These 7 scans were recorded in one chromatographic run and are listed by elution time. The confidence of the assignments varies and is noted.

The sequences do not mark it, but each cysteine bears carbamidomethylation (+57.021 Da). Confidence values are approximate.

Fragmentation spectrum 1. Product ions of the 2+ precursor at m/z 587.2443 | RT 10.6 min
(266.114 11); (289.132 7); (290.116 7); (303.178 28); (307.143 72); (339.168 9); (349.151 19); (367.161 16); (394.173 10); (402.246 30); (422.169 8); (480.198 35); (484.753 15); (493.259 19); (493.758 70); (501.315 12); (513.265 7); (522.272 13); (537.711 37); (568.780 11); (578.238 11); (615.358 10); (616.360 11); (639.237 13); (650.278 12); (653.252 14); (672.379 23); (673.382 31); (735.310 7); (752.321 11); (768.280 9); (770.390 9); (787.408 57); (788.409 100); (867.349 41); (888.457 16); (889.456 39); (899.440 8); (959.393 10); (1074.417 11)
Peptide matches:
  VDGDHDIDCK	0.99
Annotation:
(266.114 11) unknown; (289.132 7) y(2)-H2O; (290.116 7) y(2)-NH3; (303.178 28) unknown; (307.143 72) y(2); (339.168 9) unknown; (349.151 19) unknown; (367.161 16) unknown; (394.173 10) y(6)++; (402.246 30) unknown; (422.169 8) y(3); (480.198 35) y(8)++; (484.753 15) unknown; (493.259 19) unknown; (493.758 70) unknown; (501.315 12) unknown; (513.265 7) unknown; (522.272 13) unknown; (537.711 37) y(9)++; (568.780 11) unknown; (578.238 11) prec-H2O++; (615.358 10) unknown; (616.360 11) unknown; (639.237 13) b(6); (650.278 12) y(5); (653.252 14) unknown; (672.379 23) unknown; (673.382 31) unknown; (735.310 7) unknown; (752.321 11) b(7); (768.280 9) unknown; (770.390 9) unknown; (787.408 57) unknown; (788.409 100) unknown; (867.349 41) b(8); (888.457 16) unknown; (889.456 39) unknown; (899.440 8) unknown; (959.393 10) y(8); (1074.417 11) y(9)

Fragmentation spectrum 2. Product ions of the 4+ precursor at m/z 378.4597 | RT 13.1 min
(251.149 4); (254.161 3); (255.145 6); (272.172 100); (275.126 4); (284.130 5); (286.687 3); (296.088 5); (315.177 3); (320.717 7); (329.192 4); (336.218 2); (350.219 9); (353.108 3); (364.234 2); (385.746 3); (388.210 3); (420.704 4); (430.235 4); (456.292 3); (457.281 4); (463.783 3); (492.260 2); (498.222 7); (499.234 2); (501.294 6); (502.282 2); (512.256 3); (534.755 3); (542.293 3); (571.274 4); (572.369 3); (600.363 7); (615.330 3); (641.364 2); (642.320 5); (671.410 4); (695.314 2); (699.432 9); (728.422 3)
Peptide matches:
  VVLLHHVAGSQ(-17.03)DPR	0.40
Annotation:
(251.149 4) LH internal; (254.161 3) y(2)-H2O; (255.145 6) y(2)-NH3; (272.172 100) y(2); (275.126 4) HH internal; (284.130 5) y(5)-H2O++; (286.687 3) unknown; (296.088 5) unknown; (315.177 3) unknown; (320.717 7) unknown; (329.192 4) unknown; (336.218 2) unknown; (350.219 9) b(6)++; (353.108 3) unknown; (364.234 2) LLH internal; (385.746 3) unknown; (388.210 3) LHH internal; (420.704 4) unknown; (430.235 4) unknown; (456.292 3) unknown; (457.281 4) unknown; (463.783 3) b(9)++; (492.260 2) unknown; (498.222 7) unknown; (499.234 2) unknown; (501.294 6) LLHH internal; (502.282 2) unknown; (512.256 3) unknown; (534.755 3) y(10)-H2O++; (542.293 3) unknown; (571.274 4) unknown; (572.369 3) unknown; (600.363 7) unknown; (615.330 3) unknown; (641.364 2) unknown; (642.320 5) unknown; (671.410 4) unknown; (695.314 2) y(7)-H2O; (699.432 9) b(6); (728.422 3) unknown

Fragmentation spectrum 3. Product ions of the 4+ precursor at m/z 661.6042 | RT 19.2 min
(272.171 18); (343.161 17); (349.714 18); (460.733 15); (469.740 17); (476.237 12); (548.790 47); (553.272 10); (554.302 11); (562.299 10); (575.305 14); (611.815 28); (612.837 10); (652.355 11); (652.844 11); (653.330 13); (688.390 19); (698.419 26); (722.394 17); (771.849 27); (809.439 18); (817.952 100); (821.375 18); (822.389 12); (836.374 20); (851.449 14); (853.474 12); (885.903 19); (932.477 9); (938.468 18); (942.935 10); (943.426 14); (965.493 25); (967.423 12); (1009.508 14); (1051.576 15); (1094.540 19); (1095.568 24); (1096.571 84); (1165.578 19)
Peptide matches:
  ASARPAPASEAPAARPAAASGSPAELLR	0.60
Annotation:
(272.171 18) unknown; (343.161 17) unknown; (349.714 18) y(6)++; (460.733 15) b(10)-H2O++; (469.740 17) b(10)++; (476.237 12) unknown; (548.790 47) unknown; (553.272 10) unknown; (554.302 11) b(6); (562.299 10) unknown; (575.305 14) unknown; (611.815 28) unknown; (612.837 10) unknown; (652.355 11) unknown; (652.844 11) unknown; (653.330 13) unknown; (688.390 19) unknown; (698.419 26) y(6); (722.394 17) b(8); (771.849 27) unknown; (809.439 18) unknown; (817.952 100) y(17)++; (821.375 18) unknown; (822.389 12) unknown; (836.374 20) unknown; (851.449 14) unknown; (853.474 12) y(18)++; (885.903 19) unknown; (932.477 9) unknown; (938.468 18) b(10); (942.935 10) unknown; (943.426 14) unknown; (965.493 25) unknown; (967.423 12) unknown; (1009.508 14) b(11); (1051.576 15) unknown; (1094.540 19) unknown; (1095.568 24) unknown; (1096.571 84) unknown; (1165.578 19) unknown

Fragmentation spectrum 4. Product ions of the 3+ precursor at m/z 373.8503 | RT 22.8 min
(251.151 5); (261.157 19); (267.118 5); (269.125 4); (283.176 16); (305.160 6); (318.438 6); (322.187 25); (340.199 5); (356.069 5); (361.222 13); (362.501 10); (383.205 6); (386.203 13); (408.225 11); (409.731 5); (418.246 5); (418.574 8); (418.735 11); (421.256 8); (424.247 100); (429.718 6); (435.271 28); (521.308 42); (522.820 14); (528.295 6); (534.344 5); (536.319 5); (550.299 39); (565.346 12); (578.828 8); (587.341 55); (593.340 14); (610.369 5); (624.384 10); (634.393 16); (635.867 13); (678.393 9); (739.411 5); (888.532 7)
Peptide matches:
  NFSGWHLMK	0.60
Annotation:
(251.151 5) unknown; (261.157 19) unknown; (267.118 5) unknown; (269.125 4) unknown; (283.176 16) unknown; (305.160 6) unknown; (318.438 6) unknown; (322.187 25) unknown; (340.199 5) unknown; (356.069 5) unknown; (361.222 13) unknown; (362.501 10) unknown; (383.205 6) unknown; (386.203 13) y(6)++; (408.225 11) unknown; (409.731 5) unknown; (418.246 5) unknown; (418.574 8) unknown; (418.735 11) unknown; (421.256 8) unknown; (424.247 100) unknown; (429.718 6) y(7)++; (435.271 28) unknown; (521.308 42) unknown; (522.820 14) unknown; (528.295 6) y(4); (534.344 5) unknown; (536.319 5) unknown; (550.299 39) unknown; (565.346 12) unknown; (578.828 8) unknown; (587.341 55) unknown; (593.340 14) unknown; (610.369 5) unknown; (624.384 10) unknown; (634.393 16) unknown; (635.867 13) unknown; (678.393 9) unknown; (739.411 5) unknown; (888.532 7) unknown

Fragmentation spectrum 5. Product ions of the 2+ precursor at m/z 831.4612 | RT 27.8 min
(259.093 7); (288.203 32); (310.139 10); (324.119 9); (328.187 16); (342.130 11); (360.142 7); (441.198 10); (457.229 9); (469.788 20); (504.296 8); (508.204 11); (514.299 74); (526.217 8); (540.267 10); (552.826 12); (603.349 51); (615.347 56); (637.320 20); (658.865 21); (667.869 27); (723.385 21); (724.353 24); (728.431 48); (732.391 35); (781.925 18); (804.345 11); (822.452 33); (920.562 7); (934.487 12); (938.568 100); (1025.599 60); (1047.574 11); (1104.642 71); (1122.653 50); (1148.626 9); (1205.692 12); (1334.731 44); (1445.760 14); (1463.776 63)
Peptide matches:
  VVEET(-18.01)PSPILTPELR	0.65
  VVEETPS(-18.01)PILTPELR	0.20
Annotation for the leading candidate:
(259.093 7) EE internal; (288.203 32) y(2); (310.139 10) ET(-18.01)P internal; (324.119 9) EET(-18.01)-H2O internal; (328.187 16) b(3); (342.130 11) EET(-18.01) internal; (360.142 7) unknown; (441.198 10) VEET(-18.01) internal; (457.229 9) b(4); (469.788 20) y(8)++; (504.296 8) y(9)-H2O++; (508.204 11) unknown; (514.299 74) y(4); (526.217 8) unknown; (540.267 10) b(5); (552.826 12) y(10)-H2O++; (603.349 51) y(11)++; (615.347 56) y(5); (637.320 20) b(6); (658.865 21) y(12)-H2O++; (667.869 27) y(12)++; (723.385 21) y(13)-H2O++; (724.353 24) b(7); (728.431 48) y(6); (732.391 35) y(13)++; (781.925 18) y(14)++; (804.345 11) unknown; (822.452 33) prec-H2O++; (920.562 7) y(8)-H2O; (934.487 12) b(9); (938.568 100) y(8); (1025.599 60) y(9); (1047.574 11) b(10); (1104.642 71) y(10)-H2O; (1122.653 50) y(10); (1148.626 9) b(11); (1205.692 12) y(11); (1334.731 44) y(12); (1445.760 14) y(13)-H2O; (1463.776 63) y(13)

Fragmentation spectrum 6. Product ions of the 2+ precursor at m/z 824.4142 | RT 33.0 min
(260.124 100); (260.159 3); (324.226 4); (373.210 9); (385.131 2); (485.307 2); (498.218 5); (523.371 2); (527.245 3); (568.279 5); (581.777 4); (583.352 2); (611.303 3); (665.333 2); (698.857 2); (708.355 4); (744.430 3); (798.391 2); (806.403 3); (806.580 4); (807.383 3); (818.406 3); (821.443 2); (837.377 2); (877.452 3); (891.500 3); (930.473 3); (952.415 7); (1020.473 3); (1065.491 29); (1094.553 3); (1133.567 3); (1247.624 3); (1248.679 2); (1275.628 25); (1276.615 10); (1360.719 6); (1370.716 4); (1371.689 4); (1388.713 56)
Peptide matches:
  KYEFPGDDIPIIPGS	0.99
Annotation:
(260.124 100) y(3); (260.159 3) unknown; (324.226 4) unknown; (373.210 9) y(4); (385.131 2) unknown; (485.307 2) unknown; (498.218 5) PGDDI internal; (523.371 2) unknown; (527.245 3) unknown; (568.279 5) b(4); (581.777 4) b(10)++; (583.352 2) y(6); (611.303 3) unknown; (665.333 2) b(5); (698.857 2) unknown; (708.355 4) unknown; (744.430 3) unknown; (798.391 2) unknown; (806.403 3) unknown; (806.580 4) unknown; (807.383 3) unknown; (818.406 3) unknown; (821.443 2) unknown; (837.377 2) b(7); (877.452 3) unknown; (891.500 3) unknown; (930.473 3) unknown; (952.415 7) b(8); (1020.473 3) unknown; (1065.491 29) b(9); (1094.553 3) unknown; (1133.567 3) unknown; (1247.624 3) unknown; (1248.679 2) unknown; (1275.628 25) b(11); (1276.615 10) unknown; (1360.719 6) a(12); (1370.716 4) b(12)-H2O; (1371.689 4) b(12)-NH3; (1388.713 56) b(12)

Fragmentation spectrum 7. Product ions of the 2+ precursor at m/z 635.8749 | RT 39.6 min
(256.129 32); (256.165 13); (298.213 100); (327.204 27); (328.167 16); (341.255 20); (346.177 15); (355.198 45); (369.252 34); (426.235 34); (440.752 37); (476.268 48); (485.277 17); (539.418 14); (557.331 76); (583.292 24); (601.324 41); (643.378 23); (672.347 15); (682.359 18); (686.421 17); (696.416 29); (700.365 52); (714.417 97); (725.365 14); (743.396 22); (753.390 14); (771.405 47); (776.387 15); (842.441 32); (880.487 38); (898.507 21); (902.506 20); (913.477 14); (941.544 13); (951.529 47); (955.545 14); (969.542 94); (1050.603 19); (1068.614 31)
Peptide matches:
  LLAAPTFPSAVAL	0.99
Annotation:
(256.129 32) PSA internal; (256.165 13) LAA internal; (298.213 100) b(3); (327.204 27) unknown; (328.167 16) PTF-H2O internal; (341.255 20) a(4); (346.177 15) PTF internal; (355.198 45) PSAV internal; (369.252 34) b(4); (426.235 34) PSAVA internal; (440.752 37) unknown; (476.268 48) unknown; (485.277 17) unknown; (539.418 14) unknown; (557.331 76) y(6); (583.292 24) unknown; (601.324 41) unknown; (643.378 23) unknown; (672.347 15) unknown; (682.359 18) unknown; (686.421 17) a(7); (696.416 29) b(7)-H2O; (700.365 52) unknown; (714.417 97) b(7); (725.365 14) unknown; (743.396 22) unknown; (753.390 14) unknown; (771.405 47) unknown; (776.387 15) unknown; (842.441 32) unknown; (880.487 38) b(9)-H2O; (898.507 21) b(9); (902.506 20) y(9); (913.477 14) unknown; (941.544 13) a(10); (951.529 47) b(10)-H2O; (955.545 14) unknown; (969.542 94) b(10); (1050.603 19) b(11)-H2O; (1068.614 31) b(11)

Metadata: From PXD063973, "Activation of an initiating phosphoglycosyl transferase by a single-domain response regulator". The sample was sourced from Myxococcus xanthus DK 1622. Recorded for this sample: strain: DK1622 background; material: cells. Cleaved with trypsin. Spectra were recorded on Orbitrap Exploris 480 using HCD fragmentation.